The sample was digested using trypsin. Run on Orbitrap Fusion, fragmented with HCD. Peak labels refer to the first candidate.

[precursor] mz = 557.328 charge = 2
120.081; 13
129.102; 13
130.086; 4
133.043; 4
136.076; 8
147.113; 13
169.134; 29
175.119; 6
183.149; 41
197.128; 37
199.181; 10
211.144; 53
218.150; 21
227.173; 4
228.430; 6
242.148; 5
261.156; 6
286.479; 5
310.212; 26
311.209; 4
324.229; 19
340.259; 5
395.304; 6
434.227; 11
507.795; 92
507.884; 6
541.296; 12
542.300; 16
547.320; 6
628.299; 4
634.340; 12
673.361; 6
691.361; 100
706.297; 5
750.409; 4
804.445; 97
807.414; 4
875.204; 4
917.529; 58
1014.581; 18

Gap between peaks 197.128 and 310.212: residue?
A difference of 113.084 is observed; it matches leucine or isoleucine (L/I), residue mass 113.084.

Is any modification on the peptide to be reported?
No reportable modification.

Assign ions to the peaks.
691.36 y7; 804.45 y8; 507.80 y10(2+); 917.53 y9; 211.14 int(PL); 183.15 int(PL-CO); 197.13 b2; 169.13 a2; 310.21 b3; 218.15 y2; 324.23 int(PLI); 1014.58 y10; 147.11 y1; 129.10 y1-H2O; 634.34 y6; 434.23 y4; 199.18 int(LI-CO); 130.09 y1-NH3; 227.17 int(LI)

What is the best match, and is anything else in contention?
VPLIGSLSEAK
Match probability: 99%